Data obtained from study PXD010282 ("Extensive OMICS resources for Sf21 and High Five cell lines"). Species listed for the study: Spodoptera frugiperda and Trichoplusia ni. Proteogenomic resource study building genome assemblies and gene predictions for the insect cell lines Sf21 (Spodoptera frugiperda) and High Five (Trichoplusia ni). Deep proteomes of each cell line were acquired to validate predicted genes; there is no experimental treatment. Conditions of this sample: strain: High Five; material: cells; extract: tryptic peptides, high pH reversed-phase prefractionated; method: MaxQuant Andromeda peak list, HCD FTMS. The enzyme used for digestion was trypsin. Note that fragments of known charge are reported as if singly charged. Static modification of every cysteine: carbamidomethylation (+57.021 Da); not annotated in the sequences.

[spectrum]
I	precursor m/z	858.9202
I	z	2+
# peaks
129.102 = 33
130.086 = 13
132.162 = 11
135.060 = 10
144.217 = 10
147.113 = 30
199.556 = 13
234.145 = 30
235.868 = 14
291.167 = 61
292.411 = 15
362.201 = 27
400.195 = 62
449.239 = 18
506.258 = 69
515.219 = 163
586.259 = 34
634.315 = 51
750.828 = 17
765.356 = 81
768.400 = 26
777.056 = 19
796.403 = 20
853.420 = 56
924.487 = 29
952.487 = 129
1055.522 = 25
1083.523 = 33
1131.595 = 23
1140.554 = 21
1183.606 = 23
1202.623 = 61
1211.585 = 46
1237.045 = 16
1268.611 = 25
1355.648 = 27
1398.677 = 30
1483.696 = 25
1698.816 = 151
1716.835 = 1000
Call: RQDDAPLGVMGAGSAGSK
Estimated confidence: 99%
Lower-ranked matches: none in contention
PTMs: none
Chemical formula: C69H117N23O26S
Calculated monoisotopic mass: 1715.8261 Da
Precursor error: -0.1 ppm
Explained intensity: 86%
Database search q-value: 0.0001
Neutral mass: 1715.826 Da
Residues whose order the peaks leave open: R1-D3, P6-L7
Peaks accounted for: 129.102 -> y1-H2O, 130.086 -> y1-NH3, 147.113 -> y1, 234.145 -> y2, 291.167 -> y3, 362.201 -> y4, 400.195 -> b3, 449.239 -> y5, 506.258 -> y6, 515.219 -> b4, 586.259 -> b5, 634.315 -> y8, 765.356 -> y9, 768.400 -> a7, 796.403 -> b7, 853.420 -> b8, 924.487 -> a9, 952.487 -> b9, 1083.523 -> b10, 1131.595 -> y13, 1140.554 -> b11, 1202.623 -> y14, 1211.585 -> b12, 1268.611 -> b13, 1355.648 -> b14, 1483.696 -> b16, 1716.835 -> parent